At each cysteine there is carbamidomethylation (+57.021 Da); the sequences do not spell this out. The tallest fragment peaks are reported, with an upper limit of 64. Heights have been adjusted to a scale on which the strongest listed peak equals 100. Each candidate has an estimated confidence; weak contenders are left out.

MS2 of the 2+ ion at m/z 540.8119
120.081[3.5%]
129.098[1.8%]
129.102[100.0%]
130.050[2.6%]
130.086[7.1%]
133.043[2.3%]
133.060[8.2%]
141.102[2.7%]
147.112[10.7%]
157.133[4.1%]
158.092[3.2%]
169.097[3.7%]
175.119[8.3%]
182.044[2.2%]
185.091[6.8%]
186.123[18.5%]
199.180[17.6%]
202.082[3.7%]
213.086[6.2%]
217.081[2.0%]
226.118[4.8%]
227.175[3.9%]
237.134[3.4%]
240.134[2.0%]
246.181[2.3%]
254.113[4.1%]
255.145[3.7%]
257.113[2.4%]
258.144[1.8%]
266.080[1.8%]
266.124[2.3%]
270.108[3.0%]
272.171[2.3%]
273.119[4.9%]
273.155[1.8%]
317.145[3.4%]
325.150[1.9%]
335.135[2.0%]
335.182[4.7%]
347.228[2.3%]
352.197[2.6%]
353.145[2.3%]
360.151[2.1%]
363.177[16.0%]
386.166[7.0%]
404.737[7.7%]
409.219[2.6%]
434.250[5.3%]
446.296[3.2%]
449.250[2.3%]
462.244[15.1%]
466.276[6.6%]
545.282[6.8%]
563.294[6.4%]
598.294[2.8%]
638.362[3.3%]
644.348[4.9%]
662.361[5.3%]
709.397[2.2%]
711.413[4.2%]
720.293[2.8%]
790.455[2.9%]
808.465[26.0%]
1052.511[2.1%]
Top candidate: SGKPGAHVTVK - almost certain
Calculated mass: 1079.6087 Da; Precursor mass error: +0.5 ppm; Bond coverage: 6 of 10; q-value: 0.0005; Organism: Homo sapiens; Termini: one end was not made by the enzyme
Matched peaks: y1-18 129.102 | y8 808.465 | y1 147.112 | y8^2 404.737 | y1-17 130.086 | y7 711.413 | b3-18 255.145 | y4 446.296 | y8-18 790.455 | b5-18 409.219 | b4-18 352.197 | y2 246.181 | y3 347.228 | b3 273.155

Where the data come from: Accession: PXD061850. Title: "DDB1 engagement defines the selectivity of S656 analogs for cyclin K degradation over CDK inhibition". The sample originates from Homo sapiens. The study characterises S656, a molecular glue degrader that drives CRL4-dependent degradation of cyclin K, found in a phenotypic screen of primary acute myeloid leukemia specimens. Whole-proteome mass spectrometry compared OCI-AML5 cells treated for 5 hours with 8 µM S656 or DMSO vehicle in biological triplicate. Experimental condition: strain: OCI-AML5; material: cells. Proteins were digested with trypsin. Fragmentation: HCD; instrument: Q Exactive HF.